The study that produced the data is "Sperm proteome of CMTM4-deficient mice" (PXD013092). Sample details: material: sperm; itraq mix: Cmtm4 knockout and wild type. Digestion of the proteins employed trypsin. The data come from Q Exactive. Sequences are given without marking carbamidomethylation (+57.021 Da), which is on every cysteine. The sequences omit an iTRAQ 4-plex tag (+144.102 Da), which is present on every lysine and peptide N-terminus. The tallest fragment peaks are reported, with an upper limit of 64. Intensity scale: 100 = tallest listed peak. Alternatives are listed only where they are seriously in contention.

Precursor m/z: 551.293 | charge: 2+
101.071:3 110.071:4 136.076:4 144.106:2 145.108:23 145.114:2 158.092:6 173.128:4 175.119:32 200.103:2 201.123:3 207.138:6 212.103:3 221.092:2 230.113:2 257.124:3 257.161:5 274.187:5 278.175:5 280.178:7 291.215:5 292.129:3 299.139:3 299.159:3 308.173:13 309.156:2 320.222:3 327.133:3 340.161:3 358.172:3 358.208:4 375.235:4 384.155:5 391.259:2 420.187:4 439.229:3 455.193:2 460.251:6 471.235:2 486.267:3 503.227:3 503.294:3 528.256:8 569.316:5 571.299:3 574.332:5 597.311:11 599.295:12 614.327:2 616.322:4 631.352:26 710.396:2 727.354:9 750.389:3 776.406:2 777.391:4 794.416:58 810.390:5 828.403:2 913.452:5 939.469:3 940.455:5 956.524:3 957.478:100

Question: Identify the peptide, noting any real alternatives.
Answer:
1. YYGAQTVR (99%)

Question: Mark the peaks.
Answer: 101.071 (immonium Q) | 136.076 (immonium Y) | 145.108 (tag ion) | 158.092 (y1-17) | 173.128 (internal TV-28) | 175.119 (y1) | 200.103 (internal AQ) | 201.123 (internal TV) | 212.103 (internal QT-18) | 221.092 (internal YG) | 230.113 (internal QT) | 257.124 (internal GAQ) | 257.161 (y2-17) | 274.187 (y2) | 280.178 (a1) | 292.129 (internal YGA) | 308.173 (b1) | 358.172 (internal GAQT) | 358.208 (y3-17) | 375.235 (y3) | 420.187 (internal YGAQ) | 471.235 (b2) | 486.267 (y4-17) | 503.294 (y4) | 528.256 (b3) | 571.299 (a4) | 574.332 (y5) | 599.295 (b4) | 614.327 (y6-17) | 631.352 (y6) | 727.354 (b5) | 776.406 (y7-18) | 777.391 (y7-17) | 794.416 (y7) | 810.390 (b6-18) | 828.403 (b6)

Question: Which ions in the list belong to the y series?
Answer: y1, y2, y3, y4, y5, y6 and y7.

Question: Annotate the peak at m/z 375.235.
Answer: The peak at m/z 375.235 belongs to y3, i.e. the last 3 residues (TVR), charge 1+.

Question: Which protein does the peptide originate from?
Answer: Fumarate hydratase, mitochondrial (Fh, P97807), residues 64 to 71.

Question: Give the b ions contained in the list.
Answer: b1, b2, b3, b4, b5 and b6.